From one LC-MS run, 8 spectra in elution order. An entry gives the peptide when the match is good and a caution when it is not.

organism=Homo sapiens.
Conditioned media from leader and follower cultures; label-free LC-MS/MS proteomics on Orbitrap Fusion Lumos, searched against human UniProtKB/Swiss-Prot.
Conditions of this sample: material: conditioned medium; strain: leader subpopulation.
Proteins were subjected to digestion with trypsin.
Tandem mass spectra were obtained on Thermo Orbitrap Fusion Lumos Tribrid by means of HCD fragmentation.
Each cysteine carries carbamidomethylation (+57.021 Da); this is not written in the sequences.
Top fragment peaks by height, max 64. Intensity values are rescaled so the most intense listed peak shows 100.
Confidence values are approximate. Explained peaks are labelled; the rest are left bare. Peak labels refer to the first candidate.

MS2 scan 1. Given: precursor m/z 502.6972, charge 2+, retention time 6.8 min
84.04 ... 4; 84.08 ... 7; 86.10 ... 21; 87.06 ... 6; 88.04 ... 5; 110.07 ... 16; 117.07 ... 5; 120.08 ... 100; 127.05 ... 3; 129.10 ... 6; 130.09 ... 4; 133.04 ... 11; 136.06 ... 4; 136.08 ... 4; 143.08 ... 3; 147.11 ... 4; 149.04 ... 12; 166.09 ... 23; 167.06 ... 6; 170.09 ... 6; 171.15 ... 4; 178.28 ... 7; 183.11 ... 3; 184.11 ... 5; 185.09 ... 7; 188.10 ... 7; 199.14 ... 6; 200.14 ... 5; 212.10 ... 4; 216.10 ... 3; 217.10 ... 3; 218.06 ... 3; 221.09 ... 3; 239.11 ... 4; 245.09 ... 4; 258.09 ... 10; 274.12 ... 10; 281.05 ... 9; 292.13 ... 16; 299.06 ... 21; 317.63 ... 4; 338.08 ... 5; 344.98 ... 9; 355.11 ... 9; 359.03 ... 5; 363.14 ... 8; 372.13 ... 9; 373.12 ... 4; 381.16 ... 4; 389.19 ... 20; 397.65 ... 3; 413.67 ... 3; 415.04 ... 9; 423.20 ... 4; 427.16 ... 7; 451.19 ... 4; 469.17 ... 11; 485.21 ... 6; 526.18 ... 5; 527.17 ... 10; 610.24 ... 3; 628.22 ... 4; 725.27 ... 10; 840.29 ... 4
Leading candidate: unidentified
Measured neutral mass: 1003.380 Da

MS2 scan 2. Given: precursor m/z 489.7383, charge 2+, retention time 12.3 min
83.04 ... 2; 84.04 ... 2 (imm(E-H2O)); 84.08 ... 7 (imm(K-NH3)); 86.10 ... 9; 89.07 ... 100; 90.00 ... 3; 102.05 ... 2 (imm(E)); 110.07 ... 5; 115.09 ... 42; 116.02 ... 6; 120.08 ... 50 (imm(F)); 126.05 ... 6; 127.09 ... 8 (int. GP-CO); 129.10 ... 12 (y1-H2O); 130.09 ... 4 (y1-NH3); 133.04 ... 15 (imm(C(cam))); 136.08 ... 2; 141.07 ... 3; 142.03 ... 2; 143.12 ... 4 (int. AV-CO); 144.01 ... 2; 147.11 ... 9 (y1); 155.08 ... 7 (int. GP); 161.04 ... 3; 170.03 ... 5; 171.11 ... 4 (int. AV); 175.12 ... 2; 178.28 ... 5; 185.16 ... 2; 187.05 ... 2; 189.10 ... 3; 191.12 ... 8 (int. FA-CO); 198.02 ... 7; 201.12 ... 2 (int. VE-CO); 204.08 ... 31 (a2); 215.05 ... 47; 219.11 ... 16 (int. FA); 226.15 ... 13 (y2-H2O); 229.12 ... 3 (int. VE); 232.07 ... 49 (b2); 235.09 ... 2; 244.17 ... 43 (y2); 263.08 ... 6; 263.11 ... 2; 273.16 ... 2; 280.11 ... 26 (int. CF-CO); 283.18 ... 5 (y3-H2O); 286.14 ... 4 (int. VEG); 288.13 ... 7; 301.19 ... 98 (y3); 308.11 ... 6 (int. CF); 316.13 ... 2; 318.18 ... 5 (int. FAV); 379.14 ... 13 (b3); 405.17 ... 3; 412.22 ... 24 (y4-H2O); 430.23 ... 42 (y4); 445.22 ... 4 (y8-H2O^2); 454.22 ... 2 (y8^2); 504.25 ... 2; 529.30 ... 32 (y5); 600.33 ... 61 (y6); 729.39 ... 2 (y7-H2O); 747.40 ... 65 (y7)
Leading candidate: ACFAVEGPK
Reliability: firm
Calculated monoisotopic mass: 977.4641 Da
Error: -2.0 ppm
Intensity explained: 71%
Bond coverage: 8 of 8
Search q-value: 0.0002
From protein: Albumin (ALB, P02769)
Measured neutral mass: 977.462 Da
Peptide ends: one end was not made by the enzyme

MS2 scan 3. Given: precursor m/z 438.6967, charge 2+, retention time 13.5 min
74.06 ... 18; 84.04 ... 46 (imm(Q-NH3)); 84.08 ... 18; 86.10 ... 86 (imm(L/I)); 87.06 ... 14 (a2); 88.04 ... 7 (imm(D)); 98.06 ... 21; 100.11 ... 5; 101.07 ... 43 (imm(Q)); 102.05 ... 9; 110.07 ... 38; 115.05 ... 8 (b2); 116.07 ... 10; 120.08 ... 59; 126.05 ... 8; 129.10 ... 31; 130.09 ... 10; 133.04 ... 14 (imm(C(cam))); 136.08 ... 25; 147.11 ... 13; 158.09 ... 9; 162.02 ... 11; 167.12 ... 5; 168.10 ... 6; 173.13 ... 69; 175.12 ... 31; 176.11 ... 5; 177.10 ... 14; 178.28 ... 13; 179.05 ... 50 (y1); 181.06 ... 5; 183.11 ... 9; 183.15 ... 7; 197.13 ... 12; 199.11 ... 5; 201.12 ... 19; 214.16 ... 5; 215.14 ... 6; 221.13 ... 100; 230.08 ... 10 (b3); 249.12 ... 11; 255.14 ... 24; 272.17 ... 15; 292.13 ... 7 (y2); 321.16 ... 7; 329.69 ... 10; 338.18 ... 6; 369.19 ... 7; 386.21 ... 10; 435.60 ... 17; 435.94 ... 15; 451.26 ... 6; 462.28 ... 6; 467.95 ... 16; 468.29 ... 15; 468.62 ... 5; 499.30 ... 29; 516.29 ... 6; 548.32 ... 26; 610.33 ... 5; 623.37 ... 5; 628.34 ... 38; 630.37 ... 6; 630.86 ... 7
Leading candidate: GGDAGVQIC
Reliability: speculative
Measured neutral mass: 875.379 Da

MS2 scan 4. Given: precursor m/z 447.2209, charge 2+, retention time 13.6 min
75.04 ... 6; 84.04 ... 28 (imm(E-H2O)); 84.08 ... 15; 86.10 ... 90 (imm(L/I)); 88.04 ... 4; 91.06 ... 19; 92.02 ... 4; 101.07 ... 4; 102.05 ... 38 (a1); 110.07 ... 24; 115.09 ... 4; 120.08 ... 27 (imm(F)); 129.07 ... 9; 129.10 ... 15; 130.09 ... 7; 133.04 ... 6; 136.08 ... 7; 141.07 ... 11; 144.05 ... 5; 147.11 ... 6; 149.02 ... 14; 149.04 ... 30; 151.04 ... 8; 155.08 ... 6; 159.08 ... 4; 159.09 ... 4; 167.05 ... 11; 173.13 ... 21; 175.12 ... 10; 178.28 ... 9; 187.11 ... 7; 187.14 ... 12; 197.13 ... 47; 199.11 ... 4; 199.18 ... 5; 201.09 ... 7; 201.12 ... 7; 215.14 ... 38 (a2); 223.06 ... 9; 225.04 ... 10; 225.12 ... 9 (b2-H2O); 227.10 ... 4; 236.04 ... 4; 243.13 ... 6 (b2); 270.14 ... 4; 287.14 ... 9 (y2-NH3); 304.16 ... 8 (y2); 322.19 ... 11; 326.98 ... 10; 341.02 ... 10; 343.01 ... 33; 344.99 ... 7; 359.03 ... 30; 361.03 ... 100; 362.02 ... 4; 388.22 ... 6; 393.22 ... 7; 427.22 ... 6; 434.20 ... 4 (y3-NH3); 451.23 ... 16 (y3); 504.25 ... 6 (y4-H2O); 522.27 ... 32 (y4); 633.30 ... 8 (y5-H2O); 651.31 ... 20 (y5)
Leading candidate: ELEAFRE
Reliability: good
Calculated monoisotopic mass: 892.4290 Da
Error: -2.0 ppm
Intensity explained: 36%
Bond coverage: 4 of 6
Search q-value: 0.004
Measured neutral mass: 892.427 Da
Peptide ends: one end was not made by the enzyme

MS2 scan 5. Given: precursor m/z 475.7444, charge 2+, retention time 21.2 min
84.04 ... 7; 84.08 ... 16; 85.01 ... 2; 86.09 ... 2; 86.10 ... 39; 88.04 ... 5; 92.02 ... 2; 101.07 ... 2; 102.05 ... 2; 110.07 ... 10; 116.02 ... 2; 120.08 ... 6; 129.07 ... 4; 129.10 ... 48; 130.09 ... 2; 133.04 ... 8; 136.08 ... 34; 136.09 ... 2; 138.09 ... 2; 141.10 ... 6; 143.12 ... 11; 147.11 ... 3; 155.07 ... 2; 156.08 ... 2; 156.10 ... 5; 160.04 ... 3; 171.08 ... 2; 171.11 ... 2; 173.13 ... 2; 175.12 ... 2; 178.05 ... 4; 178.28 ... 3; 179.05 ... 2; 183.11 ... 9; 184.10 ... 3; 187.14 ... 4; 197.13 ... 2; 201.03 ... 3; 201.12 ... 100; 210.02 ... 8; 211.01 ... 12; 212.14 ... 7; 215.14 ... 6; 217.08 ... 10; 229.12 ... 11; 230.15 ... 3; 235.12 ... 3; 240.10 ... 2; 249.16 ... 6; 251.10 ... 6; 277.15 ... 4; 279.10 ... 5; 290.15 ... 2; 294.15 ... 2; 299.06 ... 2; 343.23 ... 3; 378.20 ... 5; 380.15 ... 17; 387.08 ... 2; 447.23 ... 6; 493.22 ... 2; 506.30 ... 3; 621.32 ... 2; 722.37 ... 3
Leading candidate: no confident match
Measured neutral mass: 949.474 Da

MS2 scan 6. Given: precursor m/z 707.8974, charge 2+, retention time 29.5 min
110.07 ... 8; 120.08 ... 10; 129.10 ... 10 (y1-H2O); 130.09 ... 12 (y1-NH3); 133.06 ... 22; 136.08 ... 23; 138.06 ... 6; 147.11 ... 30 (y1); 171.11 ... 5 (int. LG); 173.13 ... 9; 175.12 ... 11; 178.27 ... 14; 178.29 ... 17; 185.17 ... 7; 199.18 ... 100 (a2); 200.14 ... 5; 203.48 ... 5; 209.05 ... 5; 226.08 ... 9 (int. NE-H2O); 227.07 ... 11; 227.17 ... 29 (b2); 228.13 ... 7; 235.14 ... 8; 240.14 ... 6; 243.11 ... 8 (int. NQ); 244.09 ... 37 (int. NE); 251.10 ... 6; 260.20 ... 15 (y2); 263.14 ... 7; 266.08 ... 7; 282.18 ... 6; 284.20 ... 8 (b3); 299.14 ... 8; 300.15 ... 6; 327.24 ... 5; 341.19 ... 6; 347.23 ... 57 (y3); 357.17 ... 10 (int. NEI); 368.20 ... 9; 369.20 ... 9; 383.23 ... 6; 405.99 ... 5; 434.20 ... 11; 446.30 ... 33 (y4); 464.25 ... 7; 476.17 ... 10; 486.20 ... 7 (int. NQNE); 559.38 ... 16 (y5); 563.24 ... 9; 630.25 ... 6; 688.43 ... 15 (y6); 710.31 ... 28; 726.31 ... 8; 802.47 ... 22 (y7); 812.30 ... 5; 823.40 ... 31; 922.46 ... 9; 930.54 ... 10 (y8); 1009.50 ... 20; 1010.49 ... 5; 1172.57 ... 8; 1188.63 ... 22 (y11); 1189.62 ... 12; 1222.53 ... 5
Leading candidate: LLGSNQNEIVSLK
Reliability: firm
Calculated monoisotopic mass: 1413.7827 Da
Error: -1.8 ppm
Intensity explained: 52%
Bond coverage: 10 of 12
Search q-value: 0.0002
From protein: Adhesion G-protein coupled receptor G6 (ADGRG6, Q86SQ4)
Measured neutral mass: 1413.780 Da
Peptide ends: one end was not made by the enzyme

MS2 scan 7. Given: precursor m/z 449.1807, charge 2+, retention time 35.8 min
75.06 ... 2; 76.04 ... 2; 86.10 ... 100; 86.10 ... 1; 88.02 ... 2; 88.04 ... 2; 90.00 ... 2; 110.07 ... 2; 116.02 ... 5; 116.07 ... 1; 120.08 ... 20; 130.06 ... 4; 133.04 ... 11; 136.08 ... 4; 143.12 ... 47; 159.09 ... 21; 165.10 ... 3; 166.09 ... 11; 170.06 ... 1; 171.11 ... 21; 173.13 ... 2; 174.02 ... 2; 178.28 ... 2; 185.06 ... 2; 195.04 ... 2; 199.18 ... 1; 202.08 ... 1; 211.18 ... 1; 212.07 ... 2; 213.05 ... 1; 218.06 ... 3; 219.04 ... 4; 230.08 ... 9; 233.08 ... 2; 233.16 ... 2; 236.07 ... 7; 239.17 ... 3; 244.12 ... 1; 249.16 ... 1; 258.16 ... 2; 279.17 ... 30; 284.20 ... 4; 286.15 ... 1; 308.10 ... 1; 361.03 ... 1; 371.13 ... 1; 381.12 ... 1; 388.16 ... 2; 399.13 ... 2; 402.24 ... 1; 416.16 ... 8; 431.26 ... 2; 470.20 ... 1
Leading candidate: not identified
Measured neutral mass: 896.347 Da

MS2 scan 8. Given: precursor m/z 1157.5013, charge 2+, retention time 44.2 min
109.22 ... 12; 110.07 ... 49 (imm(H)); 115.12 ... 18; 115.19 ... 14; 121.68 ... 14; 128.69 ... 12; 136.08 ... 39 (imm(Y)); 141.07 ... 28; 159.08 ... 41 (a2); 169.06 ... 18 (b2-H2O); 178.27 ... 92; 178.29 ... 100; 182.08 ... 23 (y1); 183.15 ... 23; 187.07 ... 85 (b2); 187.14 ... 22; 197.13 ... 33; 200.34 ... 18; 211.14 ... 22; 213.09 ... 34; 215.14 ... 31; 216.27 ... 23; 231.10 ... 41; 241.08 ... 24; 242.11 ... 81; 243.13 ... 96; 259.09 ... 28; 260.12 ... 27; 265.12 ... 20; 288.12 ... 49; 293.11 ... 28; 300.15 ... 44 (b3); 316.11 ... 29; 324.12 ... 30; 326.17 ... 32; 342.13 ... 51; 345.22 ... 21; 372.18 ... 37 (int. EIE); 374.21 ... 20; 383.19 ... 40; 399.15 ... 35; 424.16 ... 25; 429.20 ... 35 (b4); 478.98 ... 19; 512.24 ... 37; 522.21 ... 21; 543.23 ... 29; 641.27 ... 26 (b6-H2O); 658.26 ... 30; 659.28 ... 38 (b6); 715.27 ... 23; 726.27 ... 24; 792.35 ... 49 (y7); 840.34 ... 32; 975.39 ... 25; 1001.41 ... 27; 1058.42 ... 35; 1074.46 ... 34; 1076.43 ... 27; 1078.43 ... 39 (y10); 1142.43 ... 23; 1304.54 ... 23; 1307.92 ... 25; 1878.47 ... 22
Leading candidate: GEIEETITESFGNDHSTLDGY
Reliability: good
Calculated monoisotopic mass: 2312.9921 Da
Error: -1.7 ppm
Intensity explained: 24%
Bond coverage: 7 of 20
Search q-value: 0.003
From protein: Dickkopf-related protein 1 (DKK1, O94907)
Measured neutral mass: 2312.988 Da
Peptide ends: one end was not made by the enzyme